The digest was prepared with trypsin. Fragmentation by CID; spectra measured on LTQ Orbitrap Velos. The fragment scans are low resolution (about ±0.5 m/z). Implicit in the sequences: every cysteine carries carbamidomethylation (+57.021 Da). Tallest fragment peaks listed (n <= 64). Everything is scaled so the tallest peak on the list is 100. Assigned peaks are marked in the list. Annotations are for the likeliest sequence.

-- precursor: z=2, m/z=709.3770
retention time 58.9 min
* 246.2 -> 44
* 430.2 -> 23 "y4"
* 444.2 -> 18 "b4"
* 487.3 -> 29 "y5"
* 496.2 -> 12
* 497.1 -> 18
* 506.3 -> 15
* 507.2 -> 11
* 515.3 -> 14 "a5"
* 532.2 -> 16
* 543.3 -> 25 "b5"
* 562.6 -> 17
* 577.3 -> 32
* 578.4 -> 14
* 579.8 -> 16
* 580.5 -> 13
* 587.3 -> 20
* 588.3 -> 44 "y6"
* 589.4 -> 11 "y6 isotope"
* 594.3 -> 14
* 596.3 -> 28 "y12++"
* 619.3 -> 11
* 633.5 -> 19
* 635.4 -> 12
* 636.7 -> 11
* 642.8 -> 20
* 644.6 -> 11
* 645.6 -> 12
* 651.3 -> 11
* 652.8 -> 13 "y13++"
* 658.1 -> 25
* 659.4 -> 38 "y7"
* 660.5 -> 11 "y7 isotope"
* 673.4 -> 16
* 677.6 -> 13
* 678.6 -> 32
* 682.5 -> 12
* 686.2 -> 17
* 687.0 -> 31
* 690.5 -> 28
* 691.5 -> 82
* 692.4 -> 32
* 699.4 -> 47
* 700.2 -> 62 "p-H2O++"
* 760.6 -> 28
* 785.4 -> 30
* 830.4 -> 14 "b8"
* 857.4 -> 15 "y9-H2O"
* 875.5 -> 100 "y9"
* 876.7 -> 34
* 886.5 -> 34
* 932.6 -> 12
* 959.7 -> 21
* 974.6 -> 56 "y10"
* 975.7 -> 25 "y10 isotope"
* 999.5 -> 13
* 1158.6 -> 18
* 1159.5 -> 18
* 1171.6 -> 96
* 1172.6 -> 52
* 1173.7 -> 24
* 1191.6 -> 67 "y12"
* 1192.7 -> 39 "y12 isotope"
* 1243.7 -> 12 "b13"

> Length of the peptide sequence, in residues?
14 residues in total.

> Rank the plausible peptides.
1) LIGCVDTATGGVVR: high, 99%